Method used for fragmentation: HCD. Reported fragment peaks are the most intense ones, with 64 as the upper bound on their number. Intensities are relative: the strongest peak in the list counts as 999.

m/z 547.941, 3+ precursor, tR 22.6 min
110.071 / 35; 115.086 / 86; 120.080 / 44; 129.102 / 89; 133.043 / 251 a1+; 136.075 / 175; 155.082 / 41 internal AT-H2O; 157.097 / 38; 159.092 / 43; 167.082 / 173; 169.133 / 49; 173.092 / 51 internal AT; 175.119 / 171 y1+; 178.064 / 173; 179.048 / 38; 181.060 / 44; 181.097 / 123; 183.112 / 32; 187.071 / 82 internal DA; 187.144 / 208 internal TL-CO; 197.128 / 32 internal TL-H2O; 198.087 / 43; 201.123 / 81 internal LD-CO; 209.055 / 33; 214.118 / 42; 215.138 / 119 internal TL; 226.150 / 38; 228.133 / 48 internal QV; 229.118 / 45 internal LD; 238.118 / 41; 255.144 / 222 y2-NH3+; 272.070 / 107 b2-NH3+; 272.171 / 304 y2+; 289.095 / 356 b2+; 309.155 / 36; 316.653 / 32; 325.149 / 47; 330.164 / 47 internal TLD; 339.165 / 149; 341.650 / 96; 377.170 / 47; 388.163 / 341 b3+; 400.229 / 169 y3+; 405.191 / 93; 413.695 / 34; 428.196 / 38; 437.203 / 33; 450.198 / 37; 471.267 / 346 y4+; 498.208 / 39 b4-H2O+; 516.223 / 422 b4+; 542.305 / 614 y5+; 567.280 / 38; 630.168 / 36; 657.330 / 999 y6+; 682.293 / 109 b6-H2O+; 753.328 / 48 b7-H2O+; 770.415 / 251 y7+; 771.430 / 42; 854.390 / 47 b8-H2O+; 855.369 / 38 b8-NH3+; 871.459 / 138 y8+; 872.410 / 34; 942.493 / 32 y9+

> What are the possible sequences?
{"C[Carbamidomethyl]QVQPSATLDAAQPR": "99%"}

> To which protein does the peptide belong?
Extracellular superoxide dismutase [Cu-Zn] (SOD3, P08294), residues 63 to 77.

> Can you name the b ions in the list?
b2, b3 and b4.

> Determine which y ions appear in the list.
y1, y2, y3, y4, y5, y6, y7, y8 and y9.